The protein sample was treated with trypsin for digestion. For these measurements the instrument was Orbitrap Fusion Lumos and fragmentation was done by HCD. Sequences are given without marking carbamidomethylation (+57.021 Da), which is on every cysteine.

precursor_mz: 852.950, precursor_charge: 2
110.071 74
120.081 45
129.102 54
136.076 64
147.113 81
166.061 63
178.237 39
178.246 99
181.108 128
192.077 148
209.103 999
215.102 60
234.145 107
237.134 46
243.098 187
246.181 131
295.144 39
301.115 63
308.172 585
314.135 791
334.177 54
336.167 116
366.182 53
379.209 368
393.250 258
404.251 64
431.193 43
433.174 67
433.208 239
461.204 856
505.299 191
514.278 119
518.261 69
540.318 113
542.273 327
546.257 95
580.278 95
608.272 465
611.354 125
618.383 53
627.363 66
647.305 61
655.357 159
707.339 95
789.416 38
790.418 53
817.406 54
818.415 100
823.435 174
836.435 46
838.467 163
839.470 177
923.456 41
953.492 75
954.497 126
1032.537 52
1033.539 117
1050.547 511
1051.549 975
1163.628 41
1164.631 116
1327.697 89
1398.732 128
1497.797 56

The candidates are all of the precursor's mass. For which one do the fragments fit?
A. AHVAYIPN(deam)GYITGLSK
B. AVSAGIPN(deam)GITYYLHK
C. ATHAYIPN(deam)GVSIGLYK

A, i.e. AHVAYIPN(deam)GYITGLSK. The matched b and y ions number 14 for A, 1 for B and 1 for C.

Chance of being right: 99%
Explained peaks: 110.071 imm. H; 129.102 y1-H2O; 136.076 imm. Y; 147.113 y1; 181.108 a2; 209.103 b2; 234.145 y2; 308.172 b3; 334.177 int(VAY); 379.209 b4; 404.251 y4; 433.174 int(PN(deam)GY); 505.299 y5; 514.278 a5; 542.273 b5; 546.257 int(PN(deam)GYI); 618.383 y6; 627.363 a6; 647.305 int(PN(deam)GYIT); 655.357 b6; 838.467 y8; 953.492 y9; 1032.537 y10-H2O; 1050.547 y10; 1163.628 y11